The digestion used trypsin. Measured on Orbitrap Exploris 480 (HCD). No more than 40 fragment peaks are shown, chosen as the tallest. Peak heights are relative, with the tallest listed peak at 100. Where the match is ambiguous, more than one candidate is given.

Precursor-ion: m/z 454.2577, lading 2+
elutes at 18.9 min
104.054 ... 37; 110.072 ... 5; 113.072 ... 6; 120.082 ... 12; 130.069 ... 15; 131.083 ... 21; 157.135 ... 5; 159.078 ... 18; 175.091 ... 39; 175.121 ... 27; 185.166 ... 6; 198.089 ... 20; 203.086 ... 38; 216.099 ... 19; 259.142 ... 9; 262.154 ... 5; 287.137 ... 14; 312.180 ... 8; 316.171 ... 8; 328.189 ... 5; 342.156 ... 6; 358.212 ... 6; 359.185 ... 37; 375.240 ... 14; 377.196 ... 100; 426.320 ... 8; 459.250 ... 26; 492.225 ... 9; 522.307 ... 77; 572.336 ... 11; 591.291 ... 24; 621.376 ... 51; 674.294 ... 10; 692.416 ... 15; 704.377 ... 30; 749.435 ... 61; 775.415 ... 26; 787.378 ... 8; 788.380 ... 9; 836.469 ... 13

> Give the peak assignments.
175.121,y1
262.154,y2
375.240,y3
522.307,y4
621.376,y5
692.416,y6
749.435,y7
836.469,y8
159.078,b2
216.099,b3
287.137,b4
358.212,y3-NH3
198.089,b3-H2O
131.083,a2
259.142,a4
120.082,immonium F

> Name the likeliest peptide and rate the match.
ASGAVFLSR 0.99

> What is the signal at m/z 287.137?
The signal at m/z 287.137 corresponds to b4, namely the first 4 residues (ASGA), charge 1+.